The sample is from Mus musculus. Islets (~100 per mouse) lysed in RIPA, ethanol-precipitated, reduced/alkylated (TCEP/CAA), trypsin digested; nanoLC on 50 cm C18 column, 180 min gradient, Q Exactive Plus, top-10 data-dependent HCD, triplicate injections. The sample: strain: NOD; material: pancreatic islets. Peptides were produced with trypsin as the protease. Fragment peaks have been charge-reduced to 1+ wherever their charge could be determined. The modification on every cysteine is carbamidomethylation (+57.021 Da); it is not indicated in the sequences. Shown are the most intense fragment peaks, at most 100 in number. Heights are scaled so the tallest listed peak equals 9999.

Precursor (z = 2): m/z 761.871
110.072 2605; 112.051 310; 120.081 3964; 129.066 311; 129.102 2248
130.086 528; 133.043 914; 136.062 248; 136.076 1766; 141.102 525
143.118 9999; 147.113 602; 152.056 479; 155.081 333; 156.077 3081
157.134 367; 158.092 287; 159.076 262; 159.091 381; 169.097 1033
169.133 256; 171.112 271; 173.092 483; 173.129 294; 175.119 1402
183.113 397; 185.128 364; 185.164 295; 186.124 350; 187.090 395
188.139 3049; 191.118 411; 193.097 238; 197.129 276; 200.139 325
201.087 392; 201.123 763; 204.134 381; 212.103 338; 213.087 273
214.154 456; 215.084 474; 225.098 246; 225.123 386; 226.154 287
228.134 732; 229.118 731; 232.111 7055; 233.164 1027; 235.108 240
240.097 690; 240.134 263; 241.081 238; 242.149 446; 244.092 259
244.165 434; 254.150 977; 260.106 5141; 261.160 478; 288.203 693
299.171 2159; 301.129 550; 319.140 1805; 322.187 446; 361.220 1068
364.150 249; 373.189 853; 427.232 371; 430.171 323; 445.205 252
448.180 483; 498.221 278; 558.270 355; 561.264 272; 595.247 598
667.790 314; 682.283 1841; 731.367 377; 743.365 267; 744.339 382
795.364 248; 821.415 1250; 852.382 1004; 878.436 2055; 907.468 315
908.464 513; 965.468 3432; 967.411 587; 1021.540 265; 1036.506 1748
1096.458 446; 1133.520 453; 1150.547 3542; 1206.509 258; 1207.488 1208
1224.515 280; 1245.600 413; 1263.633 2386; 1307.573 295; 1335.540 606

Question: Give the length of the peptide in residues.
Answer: Number of residues: 14.

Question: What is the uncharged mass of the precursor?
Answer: Evaluating 2 × (m/z − 1.00728) gives 1521.727 Da.

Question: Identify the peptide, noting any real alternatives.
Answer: CVINASGPFTDSVR (high)

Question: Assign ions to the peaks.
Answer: 175.119 -> y1, 361.220 -> y3, 821.415 -> y7, 878.436 -> y8, 965.468 -> y9, 1036.506 -> y10, 1150.547 -> y11, 1263.633 -> y12, 260.106 -> b2, 373.189 -> b3, 558.270 -> b5, 158.092 -> y1-NH3, 1133.520 -> y11-NH3, 133.043 -> a1, 232.111 -> a2, 299.171 -> int. INA, 364.150 -> int. FTD, 120.081 -> imm. F

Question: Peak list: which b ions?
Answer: b2, b3 and b5.

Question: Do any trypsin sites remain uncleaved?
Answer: No missed sites.